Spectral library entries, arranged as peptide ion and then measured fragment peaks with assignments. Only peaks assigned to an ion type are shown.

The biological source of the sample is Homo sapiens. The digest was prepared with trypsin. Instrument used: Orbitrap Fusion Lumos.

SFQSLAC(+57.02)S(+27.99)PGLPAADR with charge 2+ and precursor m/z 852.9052
```text
120.081;103 (imm F)
173.128;41 (internal SL-CO)
175.119;180 (y1)
198.087;89 (internal QS-H2O)
201.123;50 (internal SL)
207.113;252 (a2)
216.098;73 (internal QS)
235.107;142 (b2)
270.108;100 (internal S(+27.99)PG)
276.134;66 (internal FQ)
290.146;41 (y2)
311.171;45 (internal QSL-H2O)
329.182;38 (internal QSL)
361.183;53 (y3)
363.165;97 (b3)
383.193;53 (internal S(+27.99)PGL)
432.188;178 (b4-H2O)
450.196;96 (b4)
512.246;59 (y5-NH3)
529.273;523 (y5)
545.271;90 (b5-H2O)
616.306;41 (b6-H2O)
634.321;39 (b6)
726.852;42 (y14-H2O++)
727.349;51 (y14-H2O++ isotope)
796.431;373 (y8)
893.450;47 (y9-H2O)
911.458;329 (y9)
1071.488;652 (y10)
1142.524;999 (y11)
1255.606;196 (y12)
1342.641;369 (y13)
```
Estimated probability: 90%